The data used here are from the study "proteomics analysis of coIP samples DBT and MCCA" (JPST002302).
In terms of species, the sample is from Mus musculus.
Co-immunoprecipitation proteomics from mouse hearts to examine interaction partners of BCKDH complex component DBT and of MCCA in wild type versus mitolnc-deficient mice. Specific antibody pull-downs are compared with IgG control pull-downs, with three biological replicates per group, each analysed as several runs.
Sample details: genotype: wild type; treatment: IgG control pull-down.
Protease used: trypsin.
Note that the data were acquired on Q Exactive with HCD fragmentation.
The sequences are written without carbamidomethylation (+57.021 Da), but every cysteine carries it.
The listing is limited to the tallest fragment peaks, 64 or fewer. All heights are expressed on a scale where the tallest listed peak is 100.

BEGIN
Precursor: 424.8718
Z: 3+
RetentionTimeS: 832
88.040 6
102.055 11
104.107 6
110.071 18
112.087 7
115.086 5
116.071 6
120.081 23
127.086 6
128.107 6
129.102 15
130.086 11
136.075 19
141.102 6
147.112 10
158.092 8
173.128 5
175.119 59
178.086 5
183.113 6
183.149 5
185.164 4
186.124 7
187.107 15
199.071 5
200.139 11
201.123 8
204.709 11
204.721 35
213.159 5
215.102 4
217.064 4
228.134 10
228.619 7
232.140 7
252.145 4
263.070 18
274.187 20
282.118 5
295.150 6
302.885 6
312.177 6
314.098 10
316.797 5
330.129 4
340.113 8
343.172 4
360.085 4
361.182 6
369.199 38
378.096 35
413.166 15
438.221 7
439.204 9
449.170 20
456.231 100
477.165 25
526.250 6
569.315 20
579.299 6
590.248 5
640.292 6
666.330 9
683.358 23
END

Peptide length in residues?
A total of 11 residues.

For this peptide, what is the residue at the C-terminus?
Arginine, i.e. R.

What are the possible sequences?
M(ox)DDVINISGHR (confidence 0.99)

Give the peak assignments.
456.23 = y4, 175.12 = y1, 369.20 = y3, 378.10 = b3, 477.17 = b4, 683.36 = y6, 449.17 = a4, 569.32 = y5, 110.07 = Imm-H, 263.07 = b2, 187.11 = int(DV-CO), 413.17 = b4-CH4SO, 200.14 = int(IN-CO), 228.13 = int(IN), 314.10 = b3-CH4SO, 439.20 = y4-NH3, 666.33 = y6-NH3, 201.12 = int(IS), 158.09 = y1-NH3, 228.62 = y4^2, 112.09 = Imm-R-NH3, 438.22 = y4-H2O, 526.25 = b5-CH4SO, 183.11 = int(IS-H2O), 295.15 = y2-NH3, 88.04 = Imm-D, 312.18 = y2, 640.29 = b6-CH4SO, 590.25 = b5, 173.13 = int(IS-CO), 282.12 = int(SGH), 213.16 = int(VI), 199.07 = b2-CH4SO, 330.13 = int(DDV), 360.09 = b3-H2O, 185.16 = int(VI-CO), 215.10 = int(DV)

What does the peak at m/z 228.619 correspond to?
The ion observed at m/z 228.619 is y4^2. It represents the last 4 residues (SGHR), charge 2+.

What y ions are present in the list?
y1, y2, y3, y4, y5 and y6.